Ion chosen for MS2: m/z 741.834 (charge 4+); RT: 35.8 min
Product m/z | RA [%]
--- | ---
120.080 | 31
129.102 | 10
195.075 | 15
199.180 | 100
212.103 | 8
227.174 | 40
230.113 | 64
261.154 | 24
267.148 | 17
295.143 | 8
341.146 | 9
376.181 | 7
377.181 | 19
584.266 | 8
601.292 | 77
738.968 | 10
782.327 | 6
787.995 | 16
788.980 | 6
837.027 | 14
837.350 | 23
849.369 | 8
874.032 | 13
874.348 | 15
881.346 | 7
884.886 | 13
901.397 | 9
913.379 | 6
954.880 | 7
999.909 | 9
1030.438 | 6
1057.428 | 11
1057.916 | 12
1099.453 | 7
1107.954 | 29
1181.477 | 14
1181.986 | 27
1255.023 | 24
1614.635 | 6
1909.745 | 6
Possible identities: {"IITQFFTDDDAGEKESHENADPQDNK": "99%"}
Mods: none
Molecular formula: C125H186N34O50
Monoisotopic mass: 2963.3057 Da
Explained intensity: 80%
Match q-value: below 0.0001
Species: Caenorhabditis elegans
Observed mass: 2963.307 Da
Labelled peaks: 199.180 (a_2); 601.292 (y_5); 230.113 (internal-TQ); 227.174 (b_2); 120.080 (F immonium); 1107.954 (y_20 2+); 1181.986 (y_21 2+ isotope); 261.154 (y_2); 1255.023 (y_22 2+); 377.181 (internal-TQF); 267.148 (internal-FF-CO); 787.995 (y_21 3+); 1181.477 (y_21 2+); 884.886 (y_16 2+); 1057.428 (y_19 2+); 738.968 (y_20 3+); 129.102 (y_1-H2O); 341.146 (internal-DPQ); 999.909 (y_18 2+); 901.397 (y_8); 295.143 (internal-FF); 849.369 (y_15 2+); 212.103 (internal-TQ-H2O); 376.181 (y_3); 1030.438 (y_9); 913.379 (y_24 3+)

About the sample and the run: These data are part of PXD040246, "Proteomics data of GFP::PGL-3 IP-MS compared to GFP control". Taxon: Caenorhabditis elegans. The sample: material: embryos; treatment: heat stress (26 °C); extract: GFP-Trap immunoprecipitation. The proteins were cleaved with trypsin. The measurements used Orbitrap Exploris 480 as the mass spectrometer and HCD for fragmentation.